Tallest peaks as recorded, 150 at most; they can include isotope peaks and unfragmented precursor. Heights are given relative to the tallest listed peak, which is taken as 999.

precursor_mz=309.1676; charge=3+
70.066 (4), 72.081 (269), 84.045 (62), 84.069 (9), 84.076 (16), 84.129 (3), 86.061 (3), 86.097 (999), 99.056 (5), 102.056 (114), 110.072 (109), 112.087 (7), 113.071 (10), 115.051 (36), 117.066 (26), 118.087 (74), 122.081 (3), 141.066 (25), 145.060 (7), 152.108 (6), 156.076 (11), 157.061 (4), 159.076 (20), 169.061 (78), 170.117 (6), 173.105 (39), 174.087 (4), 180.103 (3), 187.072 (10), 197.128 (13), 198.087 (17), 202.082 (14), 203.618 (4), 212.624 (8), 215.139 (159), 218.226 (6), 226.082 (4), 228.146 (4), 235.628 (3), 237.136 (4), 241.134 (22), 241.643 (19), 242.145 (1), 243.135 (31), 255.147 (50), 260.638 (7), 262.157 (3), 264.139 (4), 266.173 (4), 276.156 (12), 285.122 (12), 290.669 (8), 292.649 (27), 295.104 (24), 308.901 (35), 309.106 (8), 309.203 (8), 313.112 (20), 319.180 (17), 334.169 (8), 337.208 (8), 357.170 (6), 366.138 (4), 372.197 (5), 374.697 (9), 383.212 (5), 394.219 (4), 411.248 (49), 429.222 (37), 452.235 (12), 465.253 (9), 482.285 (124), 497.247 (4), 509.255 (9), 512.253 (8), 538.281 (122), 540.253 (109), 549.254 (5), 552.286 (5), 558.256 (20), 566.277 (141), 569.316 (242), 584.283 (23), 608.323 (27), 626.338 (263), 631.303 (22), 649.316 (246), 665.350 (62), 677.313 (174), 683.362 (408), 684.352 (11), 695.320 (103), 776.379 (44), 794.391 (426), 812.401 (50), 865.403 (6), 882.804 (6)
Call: LEGGSARHV - 0.99
Chemical formula: C38H64N14O13; Calculated monoisotopic mass: 924.4777 Da; Intensity explained: 72%; Backbone bonds with an ion: 8 of 8; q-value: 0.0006; Measured neutral mass: 924.481 Da; Order not fixed by the main ion series: none
Fragment matches:
- 86.097: imm L/I
- 794.391: y8-H2O
- 683.362: y7
- 72.081: imm V
- 626.338: y6
- 569.316: y5
- 215.139: a2
- 482.285: y4
- 102.056: imm E
- 110.072: imm H
- 169.061: internal EG-H2O
- 118.087: y1
- 665.350: y7-H2O
- 84.045: imm E-H2O
- 812.401: y8
- 255.147: y2
- 411.248: y3
- 115.051: internal GG
- 243.135: b2
- 608.323: y6-H2O
- 117.066: internal GS-CO
- 141.066: internal SA-H2O
- 159.076: internal SA
- 241.643: y4^2+
- 202.082: internal GGS
- 452.235: internal SARH
- 276.156: y5-H2O^2+
- 187.072: internal EG
- 465.253: y4-NH3
- 112.087: imm R-NH3
- 145.060: internal GS
- 552.286: y5-NH3
- 394.219: y3-NH3
- 228.146: internal AR
- 237.136: y2-H2O
- 242.145: y4^2+ isotope

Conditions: The sample material stems from Homo sapiens. Sample conditions: extract: MHC class I immunoprecipitated peptides. No protease was added before measurement. Run on orbitrap.